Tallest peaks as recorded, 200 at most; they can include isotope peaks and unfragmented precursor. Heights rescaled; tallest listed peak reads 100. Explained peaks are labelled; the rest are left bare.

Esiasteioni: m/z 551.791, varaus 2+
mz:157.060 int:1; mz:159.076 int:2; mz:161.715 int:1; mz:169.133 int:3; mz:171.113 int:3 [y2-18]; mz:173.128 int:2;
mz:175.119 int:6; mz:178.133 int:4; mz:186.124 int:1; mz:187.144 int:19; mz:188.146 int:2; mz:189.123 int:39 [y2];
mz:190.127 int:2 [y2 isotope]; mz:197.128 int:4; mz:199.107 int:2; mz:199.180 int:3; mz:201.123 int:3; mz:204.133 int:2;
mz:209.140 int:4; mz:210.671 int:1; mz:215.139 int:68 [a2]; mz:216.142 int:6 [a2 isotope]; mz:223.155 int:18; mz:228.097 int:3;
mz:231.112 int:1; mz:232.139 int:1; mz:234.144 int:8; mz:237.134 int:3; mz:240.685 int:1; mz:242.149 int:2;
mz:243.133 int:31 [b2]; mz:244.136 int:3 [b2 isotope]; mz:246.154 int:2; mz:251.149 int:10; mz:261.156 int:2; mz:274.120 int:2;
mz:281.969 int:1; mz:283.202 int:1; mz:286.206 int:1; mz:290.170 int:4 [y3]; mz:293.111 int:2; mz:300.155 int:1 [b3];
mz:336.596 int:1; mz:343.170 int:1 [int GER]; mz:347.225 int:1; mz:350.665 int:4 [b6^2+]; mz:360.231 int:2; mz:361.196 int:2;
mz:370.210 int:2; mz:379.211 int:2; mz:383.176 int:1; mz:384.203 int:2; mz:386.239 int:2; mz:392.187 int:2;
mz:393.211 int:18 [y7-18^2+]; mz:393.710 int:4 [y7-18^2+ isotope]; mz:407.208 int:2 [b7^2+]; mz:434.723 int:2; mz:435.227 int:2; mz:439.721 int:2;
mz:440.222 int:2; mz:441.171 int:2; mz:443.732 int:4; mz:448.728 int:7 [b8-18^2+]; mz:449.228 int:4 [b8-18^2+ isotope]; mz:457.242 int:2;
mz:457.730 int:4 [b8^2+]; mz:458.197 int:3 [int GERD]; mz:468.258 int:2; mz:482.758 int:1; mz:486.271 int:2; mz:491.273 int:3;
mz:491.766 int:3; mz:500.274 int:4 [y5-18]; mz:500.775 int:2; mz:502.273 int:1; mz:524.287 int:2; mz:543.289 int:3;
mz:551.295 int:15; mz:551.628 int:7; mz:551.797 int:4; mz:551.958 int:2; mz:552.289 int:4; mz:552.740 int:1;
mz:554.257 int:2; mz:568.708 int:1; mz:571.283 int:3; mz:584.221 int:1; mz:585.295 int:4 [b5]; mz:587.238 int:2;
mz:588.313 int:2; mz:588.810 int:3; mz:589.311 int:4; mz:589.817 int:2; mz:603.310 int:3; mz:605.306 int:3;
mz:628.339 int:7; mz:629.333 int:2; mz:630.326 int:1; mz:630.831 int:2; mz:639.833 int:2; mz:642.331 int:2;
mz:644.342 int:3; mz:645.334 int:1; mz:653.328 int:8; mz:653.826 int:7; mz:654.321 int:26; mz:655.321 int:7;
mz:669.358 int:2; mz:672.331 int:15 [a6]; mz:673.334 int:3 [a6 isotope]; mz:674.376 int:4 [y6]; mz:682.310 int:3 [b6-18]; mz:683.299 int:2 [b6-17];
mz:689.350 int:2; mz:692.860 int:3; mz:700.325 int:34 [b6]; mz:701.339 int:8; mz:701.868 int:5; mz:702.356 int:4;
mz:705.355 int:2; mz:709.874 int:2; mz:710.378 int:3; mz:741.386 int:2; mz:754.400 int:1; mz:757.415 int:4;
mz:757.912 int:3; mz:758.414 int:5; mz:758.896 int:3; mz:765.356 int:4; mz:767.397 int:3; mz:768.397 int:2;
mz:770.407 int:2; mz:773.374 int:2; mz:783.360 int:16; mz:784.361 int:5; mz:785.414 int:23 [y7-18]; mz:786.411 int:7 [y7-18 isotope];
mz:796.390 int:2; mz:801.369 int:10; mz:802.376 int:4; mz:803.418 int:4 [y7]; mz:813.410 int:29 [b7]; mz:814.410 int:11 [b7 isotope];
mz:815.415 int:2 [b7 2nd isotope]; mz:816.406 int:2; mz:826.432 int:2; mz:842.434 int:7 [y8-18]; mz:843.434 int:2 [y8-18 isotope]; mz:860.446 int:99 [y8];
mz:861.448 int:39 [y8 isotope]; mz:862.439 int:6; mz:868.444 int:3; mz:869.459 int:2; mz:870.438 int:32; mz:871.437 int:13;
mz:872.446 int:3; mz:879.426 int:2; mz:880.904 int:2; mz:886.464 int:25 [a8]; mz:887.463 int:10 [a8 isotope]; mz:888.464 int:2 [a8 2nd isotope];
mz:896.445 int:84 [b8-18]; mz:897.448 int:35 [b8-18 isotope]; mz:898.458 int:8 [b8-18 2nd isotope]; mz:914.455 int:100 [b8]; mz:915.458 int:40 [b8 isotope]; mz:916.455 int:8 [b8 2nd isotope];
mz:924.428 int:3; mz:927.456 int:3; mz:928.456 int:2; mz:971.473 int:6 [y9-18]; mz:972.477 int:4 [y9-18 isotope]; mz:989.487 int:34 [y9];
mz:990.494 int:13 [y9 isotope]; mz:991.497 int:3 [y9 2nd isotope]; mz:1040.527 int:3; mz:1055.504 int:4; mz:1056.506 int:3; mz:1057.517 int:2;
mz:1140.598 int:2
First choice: LEGERDITLG
Reliability: very strong, 99%
Modifications: none
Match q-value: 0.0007
Precursor neutral mass: 1101.567 Da

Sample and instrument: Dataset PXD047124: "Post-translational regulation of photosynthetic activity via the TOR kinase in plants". Derived from Nicotiana benthamiana. Conditions of this sample: material: leaf; treatment: vehicle (DMSO). Digestion of the proteins employed trypsin. Spectra were recorded on Q Exactive using HCD fragmentation.